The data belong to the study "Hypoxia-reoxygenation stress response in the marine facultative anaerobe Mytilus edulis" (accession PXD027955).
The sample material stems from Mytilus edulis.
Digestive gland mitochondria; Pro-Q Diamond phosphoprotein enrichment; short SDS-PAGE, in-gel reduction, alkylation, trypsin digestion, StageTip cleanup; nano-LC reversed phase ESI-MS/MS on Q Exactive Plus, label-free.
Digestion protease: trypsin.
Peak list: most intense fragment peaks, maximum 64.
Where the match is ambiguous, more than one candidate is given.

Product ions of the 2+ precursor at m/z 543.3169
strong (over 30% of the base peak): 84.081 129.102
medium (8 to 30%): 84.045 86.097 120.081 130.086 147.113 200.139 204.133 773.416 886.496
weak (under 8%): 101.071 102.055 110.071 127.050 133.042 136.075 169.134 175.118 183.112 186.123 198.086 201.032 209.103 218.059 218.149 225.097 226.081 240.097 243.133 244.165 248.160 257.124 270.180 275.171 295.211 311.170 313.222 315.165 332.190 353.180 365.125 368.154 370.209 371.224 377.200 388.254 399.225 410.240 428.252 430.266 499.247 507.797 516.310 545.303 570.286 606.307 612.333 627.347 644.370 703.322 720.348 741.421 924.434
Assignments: y(1) (147.113), y(2) (204.133), y(3) (275.171), y(4) (388.254), y(5) (516.310), y(6) (644.370), y(7) (773.416), y(8) (886.496), y(9)++ (507.797), b(2) (200.139), b(3) (313.222), y(1)-H2O (129.102), y(1)-NH3 (130.086), y(2)-H2O (186.123), y(4)-NH3 (371.224), y(6)-NH3 (627.347), b(2)-NH3 (183.112), b(3)-H2O (295.211), int. QQL (370.209), int. LEQQ (499.247), immonium E-H2O (84.045), immonium K-NH3 (84.081), immonium L/I (86.097), immonium Q (101.071), immonium E (102.055)
Suggested sequence: AKLEQQLAGK
Confidence in the match: confident, 99%
Mods: none
Theoretical neutral mass: 1084.6241 Da
Bond coverage: 9 of 9
Residues whose order the peaks leave open: none